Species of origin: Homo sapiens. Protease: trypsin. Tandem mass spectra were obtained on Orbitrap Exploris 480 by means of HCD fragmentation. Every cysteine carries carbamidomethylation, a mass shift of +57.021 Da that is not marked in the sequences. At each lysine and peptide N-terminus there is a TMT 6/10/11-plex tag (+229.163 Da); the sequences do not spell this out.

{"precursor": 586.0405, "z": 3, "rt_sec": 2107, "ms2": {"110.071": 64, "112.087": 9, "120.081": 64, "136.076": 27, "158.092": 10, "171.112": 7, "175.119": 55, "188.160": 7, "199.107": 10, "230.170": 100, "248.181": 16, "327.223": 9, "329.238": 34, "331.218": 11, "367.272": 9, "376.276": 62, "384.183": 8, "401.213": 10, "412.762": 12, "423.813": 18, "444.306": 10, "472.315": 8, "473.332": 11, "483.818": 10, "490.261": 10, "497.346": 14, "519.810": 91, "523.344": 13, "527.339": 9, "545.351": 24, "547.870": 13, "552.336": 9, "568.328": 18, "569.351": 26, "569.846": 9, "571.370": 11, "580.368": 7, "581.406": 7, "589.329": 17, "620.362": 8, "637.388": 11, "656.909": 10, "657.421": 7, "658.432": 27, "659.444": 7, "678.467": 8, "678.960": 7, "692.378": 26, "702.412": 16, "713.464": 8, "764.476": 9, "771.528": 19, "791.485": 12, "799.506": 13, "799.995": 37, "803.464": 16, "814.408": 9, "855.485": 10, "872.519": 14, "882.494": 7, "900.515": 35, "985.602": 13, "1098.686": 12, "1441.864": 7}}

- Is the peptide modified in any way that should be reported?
  No reportable modification.

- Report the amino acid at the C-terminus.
  R, arginine.

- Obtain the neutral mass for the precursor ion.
  By the relation M = (m/z − 1.00728) × 3, M is 1755.100 Da.

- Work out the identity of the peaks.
  175.119 y1+
401.213 y3+
872.519 y5+
985.602 y6+
1098.686 y7+
656.909 y9++
713.464 y10++
331.218 b1+
444.306 b2+
545.351 b3+
658.432 b4+
771.528 b5+
678.467 b8++
158.092 y1-NH3+
384.183 y3-NH3+
855.485 y5-NH3+
527.339 b3-H2O+
580.368 precursor-NH3+++
112.087 immonium R-NH3
230.170 whole tag

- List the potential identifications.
  TITILINKPER
Match confidence: 99%

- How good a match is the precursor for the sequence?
  Theoretical m/z = 586.0414, thus error = -1.6 ppm.